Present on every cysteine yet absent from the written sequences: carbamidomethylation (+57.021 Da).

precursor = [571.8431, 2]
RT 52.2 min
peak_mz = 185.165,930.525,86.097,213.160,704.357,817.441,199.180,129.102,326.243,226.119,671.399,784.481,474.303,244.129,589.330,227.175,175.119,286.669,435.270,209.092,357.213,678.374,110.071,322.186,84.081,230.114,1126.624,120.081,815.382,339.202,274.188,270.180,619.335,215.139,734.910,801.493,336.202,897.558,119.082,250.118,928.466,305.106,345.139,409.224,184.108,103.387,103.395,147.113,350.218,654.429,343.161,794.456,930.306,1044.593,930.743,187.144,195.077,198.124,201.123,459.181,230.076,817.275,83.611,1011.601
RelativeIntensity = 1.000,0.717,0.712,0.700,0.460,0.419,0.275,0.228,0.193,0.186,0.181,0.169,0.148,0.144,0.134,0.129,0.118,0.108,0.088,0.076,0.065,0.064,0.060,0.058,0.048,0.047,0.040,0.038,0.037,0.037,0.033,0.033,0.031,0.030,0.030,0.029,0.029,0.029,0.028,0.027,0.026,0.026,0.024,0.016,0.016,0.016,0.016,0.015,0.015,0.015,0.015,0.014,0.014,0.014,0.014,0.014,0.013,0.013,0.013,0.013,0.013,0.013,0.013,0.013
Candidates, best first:
1. VILIDDSIVR	0.99
Mods: none
Elemental formula: C51H91N13O16
Mass error: +0.9 ppm
Bond coverage: 7 of 9
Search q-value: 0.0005
Source protein: Amidophosphoribosyltransferase (PSYICH_LOCUS7445, A0A9P0G812)
Protein's organism: Psylliodes chrysocephalus
Peak assignments: {"86.10": "Imm-L/I", "175.12": "y1", "185.17": "a2", "199.18": "internal IL-CO", "201.12": "internal SI", "213.16": "b2", "227.18": "internal IL", "274.19": "y2", "326.24": "b3", "409.22": "y7^2", "474.30": "y4", "589.33": "y5", "704.36": "y6", "817.44": "y7", "930.53": "y8"}
Probably co-isolated: DKITQDNILVHIFR, 3+, precursor 571.32. Ions: b2 244.13, y2 322.19, b3 357.21, y3 435.27, y5 671.40, y6 784.48

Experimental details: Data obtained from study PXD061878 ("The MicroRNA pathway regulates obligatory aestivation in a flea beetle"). The sample was obtained from Psylliodes chrysocephalus. Sample details: material: whole body, adult females (pool of 4). enzyme=trypsin. Run on Q Exactive, fragmented with HCD.